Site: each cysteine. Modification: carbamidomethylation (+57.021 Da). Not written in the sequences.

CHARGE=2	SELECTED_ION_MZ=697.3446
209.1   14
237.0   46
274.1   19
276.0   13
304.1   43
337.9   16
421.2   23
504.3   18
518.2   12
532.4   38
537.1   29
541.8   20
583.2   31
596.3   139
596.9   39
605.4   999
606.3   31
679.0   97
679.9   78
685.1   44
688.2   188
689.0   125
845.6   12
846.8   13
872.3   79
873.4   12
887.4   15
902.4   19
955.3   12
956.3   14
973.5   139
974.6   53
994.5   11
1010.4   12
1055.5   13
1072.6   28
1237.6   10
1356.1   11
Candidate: SPHVTGSGASAGTHK
Chance of being right: 90%
Runners-up: -
Mods: none; Matched intensity: 70%; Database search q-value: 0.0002; Protein: Protein AF-17 (MLLT6, P55198); Precursor neutral mass: 1392.675 Da; Order taken from the database: S1-P2, G6-K15
Fragment ions: 304.1 = b3-H2O+ | 421.2 = b4+ | 537.1 = y12++ | 583.2 = y6-NH3+ | 596.3 = y13-H2O++ | 605.4 = y13++ | 688.2 = p-H2O++ | 872.3 = y10+ | 873.4 = y10+ isotope | 973.5 = y11+ | 974.6 = y11+ isotope | 1072.6 = y12+

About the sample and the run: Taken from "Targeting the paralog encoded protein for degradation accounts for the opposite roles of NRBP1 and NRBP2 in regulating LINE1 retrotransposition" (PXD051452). The material is from Homo sapiens. Conditions of this sample: strain: MCF-7; material: cells; extract: immunoprecipitate, in-gel trypsin digest. Digestion: trypsin. Fragment tolerance: 0.5 m/z.